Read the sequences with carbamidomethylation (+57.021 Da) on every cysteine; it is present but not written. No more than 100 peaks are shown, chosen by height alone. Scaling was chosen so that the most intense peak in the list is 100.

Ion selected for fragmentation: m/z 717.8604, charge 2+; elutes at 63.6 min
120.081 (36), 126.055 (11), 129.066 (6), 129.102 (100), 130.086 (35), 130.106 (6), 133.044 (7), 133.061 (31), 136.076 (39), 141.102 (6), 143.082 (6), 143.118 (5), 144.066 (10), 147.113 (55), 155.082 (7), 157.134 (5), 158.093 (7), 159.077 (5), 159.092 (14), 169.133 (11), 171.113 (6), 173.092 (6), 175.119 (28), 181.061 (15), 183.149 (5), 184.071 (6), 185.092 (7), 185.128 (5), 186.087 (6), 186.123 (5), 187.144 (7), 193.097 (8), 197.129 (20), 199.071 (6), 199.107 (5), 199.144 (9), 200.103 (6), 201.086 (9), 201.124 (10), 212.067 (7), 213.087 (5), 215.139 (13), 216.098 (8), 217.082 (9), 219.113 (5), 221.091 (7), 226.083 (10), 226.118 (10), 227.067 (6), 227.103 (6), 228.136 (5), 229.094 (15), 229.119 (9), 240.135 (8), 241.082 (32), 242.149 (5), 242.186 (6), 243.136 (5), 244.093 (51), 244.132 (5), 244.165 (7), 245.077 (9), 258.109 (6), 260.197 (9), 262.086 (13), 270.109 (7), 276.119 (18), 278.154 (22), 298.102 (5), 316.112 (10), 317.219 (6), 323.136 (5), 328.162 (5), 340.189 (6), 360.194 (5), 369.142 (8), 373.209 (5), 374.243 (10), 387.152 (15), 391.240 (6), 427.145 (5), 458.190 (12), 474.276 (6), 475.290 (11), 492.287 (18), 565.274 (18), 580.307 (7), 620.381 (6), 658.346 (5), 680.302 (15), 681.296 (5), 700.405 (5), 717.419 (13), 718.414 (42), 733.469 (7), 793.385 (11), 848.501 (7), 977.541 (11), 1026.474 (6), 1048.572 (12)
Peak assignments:
- y1-H2O, 129.102
- y1-NH3, 130.086
- y1-H2O isotope, 130.106
- b1, 144.066
- y1, 147.113
- b2-H2O, 241.082
- y2, 278.154
- b3-H2O, 369.142
- b3, 387.152
- y3, 391.240
- b4, 458.190
- y4-H2O, 474.276
- y4, 492.287
- y10-NH3 2+, 580.307
- y5, 620.381
- y6, 733.469
- y7, 848.501
- y8, 977.541
- b9-H2O, 1026.474
- y9, 1048.572
Ranked matches: {"(+42.01)-TDQAEDLKTLMK": "secure"}
PTMs: acetylation on the N-terminus
Mass error: -0.7 ppm
Intensity explained: 32%
Bonds covered: 10 of 11
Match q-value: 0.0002
Species: Treponema denticola
Measured neutral mass: 1433.706 Da
Order not fixed by the main ion series: D2-Q3

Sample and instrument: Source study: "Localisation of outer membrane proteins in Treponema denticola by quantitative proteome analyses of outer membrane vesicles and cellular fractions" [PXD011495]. Sampled organism(s): Treponema denticola ATCC 35405. The sample: strain: ATCC 35405. Proteolytic enzyme: trypsin. Data acquired on Q Exactive.